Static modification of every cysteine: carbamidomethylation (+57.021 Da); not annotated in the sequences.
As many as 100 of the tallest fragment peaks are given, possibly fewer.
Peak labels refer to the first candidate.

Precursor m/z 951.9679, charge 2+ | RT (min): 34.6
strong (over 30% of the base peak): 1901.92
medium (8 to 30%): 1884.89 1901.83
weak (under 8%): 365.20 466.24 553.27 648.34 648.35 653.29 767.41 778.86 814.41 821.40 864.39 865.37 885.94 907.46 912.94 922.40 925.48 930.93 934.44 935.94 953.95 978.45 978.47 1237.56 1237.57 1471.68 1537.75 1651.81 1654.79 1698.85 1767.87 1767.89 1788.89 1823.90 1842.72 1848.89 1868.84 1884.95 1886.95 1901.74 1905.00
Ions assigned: y5 at 653.29 | y7 +PN[Deamidated] at 865.37 | y8 +L at 978.45 | y11 +TGT at 1237.57 | y15 at 1651.81 | y16 +H at 1788.89 | b3 +NHL at 365.20 | b4 +T at 466.24 | b5 +S at 553.27 | b7 +LT at 767.41 | b9 +GT at 925.48 | y16-H2O++ at 885.94 | b6-H2O at 648.35 | b9-H2O at 907.46
Top hit: NHLTSLTGTLPN[Deamidated]YDNNK
Est. probability: 75%
Competing matches: NHLTSLTGTLPNYDNN[Deamidated]K, 10%; other, 15%
Neutral mass: 1901.921 Da

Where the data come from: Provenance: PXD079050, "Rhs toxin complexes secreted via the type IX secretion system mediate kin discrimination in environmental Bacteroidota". The sample was prepared from Chryseobacterium nematophagum. The digestion used trypsin. Acquisition was done on timsTOF HT.